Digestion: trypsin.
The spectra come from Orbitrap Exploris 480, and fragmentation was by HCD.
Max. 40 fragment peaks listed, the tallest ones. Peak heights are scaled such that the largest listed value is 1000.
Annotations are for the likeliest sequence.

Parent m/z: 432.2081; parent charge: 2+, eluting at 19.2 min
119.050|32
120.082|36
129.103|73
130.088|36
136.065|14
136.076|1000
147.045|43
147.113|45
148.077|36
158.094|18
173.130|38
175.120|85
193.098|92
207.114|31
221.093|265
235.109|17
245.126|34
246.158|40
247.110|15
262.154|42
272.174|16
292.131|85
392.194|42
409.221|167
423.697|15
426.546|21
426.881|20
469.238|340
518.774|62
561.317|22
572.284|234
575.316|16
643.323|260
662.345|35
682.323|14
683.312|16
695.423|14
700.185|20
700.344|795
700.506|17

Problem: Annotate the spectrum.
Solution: imm Y = 136.08, y6 = 700.34, b2 = 221.09, y5 = 643.32, y4 = 572.28, y3 = 409.22, a2 = 193.10, y1 = 175.12, b3 = 292.13, y3-17 = 392.19, y2 = 262.15, imm F = 120.08, y2-17 = 245.13, int. AY-28 = 207.11, y1-17 = 158.09, int. AY = 235.11, y6-17 = 683.31, parent-17^2 = 423.70

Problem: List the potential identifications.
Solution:
  YGAYFSR, 99%